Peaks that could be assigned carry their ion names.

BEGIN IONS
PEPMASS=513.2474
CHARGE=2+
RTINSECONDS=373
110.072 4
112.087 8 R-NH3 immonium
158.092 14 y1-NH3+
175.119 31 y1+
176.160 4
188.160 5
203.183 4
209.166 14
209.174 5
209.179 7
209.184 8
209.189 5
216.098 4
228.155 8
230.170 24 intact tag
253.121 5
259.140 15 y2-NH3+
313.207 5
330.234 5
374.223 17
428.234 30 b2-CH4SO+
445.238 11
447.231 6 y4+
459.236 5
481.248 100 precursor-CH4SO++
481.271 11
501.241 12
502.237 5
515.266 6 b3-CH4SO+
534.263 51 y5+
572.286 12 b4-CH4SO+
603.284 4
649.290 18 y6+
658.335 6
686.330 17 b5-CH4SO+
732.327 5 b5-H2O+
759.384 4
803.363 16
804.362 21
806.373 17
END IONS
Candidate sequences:
1. [TMT6plex]-M[Oxidation]DSGNTR, probability 0.99
Mods: a TMT 6/10/11-plex tag on the N-terminus and oxidation on M1; Molecular formula: C36[13C]4H69N12[15N]O16S; Monoisotopic mass: 1024.4810 Da; Mass error: -0.8 ppm; Bond coverage: 4 of 6; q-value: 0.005; Precursor neutral mass: 1024.480 Da

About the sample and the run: Sample: Homo sapiens. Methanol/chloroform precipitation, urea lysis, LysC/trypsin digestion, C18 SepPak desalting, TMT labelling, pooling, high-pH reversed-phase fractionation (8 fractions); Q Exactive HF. Experimental condition: run type: fraction series; material: cells; fraction: 2. Protease: trypsin. Instrument: Q Exactive HF (fragmentation by HCD).